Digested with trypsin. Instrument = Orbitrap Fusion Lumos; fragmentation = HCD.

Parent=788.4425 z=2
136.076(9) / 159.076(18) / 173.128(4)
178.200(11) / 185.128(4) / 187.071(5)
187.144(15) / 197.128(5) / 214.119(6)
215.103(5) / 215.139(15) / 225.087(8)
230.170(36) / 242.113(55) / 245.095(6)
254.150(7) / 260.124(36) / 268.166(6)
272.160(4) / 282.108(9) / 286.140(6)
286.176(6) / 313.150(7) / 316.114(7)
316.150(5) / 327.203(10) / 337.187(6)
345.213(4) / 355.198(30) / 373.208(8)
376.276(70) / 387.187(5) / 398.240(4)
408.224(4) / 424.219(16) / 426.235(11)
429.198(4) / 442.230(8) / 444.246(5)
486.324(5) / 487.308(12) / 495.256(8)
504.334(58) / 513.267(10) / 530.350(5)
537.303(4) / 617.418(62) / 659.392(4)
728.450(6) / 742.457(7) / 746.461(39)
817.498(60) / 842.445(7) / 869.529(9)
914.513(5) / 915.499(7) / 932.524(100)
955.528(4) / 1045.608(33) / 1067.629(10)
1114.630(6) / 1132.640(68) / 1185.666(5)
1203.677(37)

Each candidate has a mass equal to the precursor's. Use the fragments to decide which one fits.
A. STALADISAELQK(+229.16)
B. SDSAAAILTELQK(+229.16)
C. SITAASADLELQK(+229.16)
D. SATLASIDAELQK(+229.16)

Option D: SATLASIDAELQK(+229.16). Looking at matched b and y ions, we get 10 for A, 4 for B, 9 for C and 13 for D.

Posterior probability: 0.99
Labelled peaks: 376.276 (y1); 504.334 (y2); 617.418 (y3); 746.461 (y4); 817.498 (y5); 932.524 (y6); 1045.608 (y7); 1132.640 (y8); 1203.677 (y9); 159.076 (b2); 260.124 (b3); 373.208 (b4); 444.246 (b5); 486.324 (y2-H2O); 487.308 (y2-NH3); 728.450 (y4-H2O); 914.513 (y6-H2O); 915.499 (y6-NH3); 1114.630 (y8-H2O); 1185.666 (y9-H2O); 242.113 (b3-H2O); 355.198 (b4-H2O); 426.235 (b5-H2O); 513.267 (b6-H2O); 345.213 (a4); 185.128 (internal LA); 187.071 (internal DA); 187.144 (internal TL-CO); 197.128 (internal TL-H2O); 215.139 (internal TL); 254.150 (internal LAS-H2O); 268.166 (internal ATL-H2O); 272.160 (internal LAS); 286.176 (internal ATL); 316.114 (internal DAE); 316.150 (internal SID); 387.187 (internal ASID); 429.198 (internal IDAE); 442.230 (internal AELQ); 230.170 (cleaved tag)